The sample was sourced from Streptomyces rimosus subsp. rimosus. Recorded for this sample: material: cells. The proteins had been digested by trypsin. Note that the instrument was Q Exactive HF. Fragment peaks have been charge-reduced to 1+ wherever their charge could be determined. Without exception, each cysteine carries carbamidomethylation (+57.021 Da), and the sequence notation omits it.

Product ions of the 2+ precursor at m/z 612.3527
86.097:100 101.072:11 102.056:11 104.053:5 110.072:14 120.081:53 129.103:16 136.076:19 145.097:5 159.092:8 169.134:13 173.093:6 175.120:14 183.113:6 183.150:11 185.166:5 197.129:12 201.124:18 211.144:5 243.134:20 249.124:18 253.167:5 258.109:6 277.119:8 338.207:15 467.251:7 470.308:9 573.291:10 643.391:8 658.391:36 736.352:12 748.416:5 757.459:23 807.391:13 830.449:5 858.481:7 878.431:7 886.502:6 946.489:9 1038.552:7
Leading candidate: (-17.03)-QLLEVSTPVVR, probability 99%
Mods: cyclisation to pyroglutamate on the N-terminus
Chemical formula: C55H94N14O17
Precursor error: -1.1 ppm
Share of listed intensity explained: 43%
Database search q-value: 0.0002
From protein: RsbT co-antagonist protein RsbRA (rsbRA, A0ABY3ZD38)
Species: Streptomyces rimosus
Order not shown by the fragments: Q1-L3, S6-T7, P8-V10
Fragment annotation: {"imm. L/I": 86.097, "imm. Q": 101.072, "imm. E": 102.056, "y1": 175.120, "a2": 197.129, "b3": 338.207, "b4": 467.251, "y4": 470.308, "y6": 658.391, "y7": 757.459, "y8": 886.502}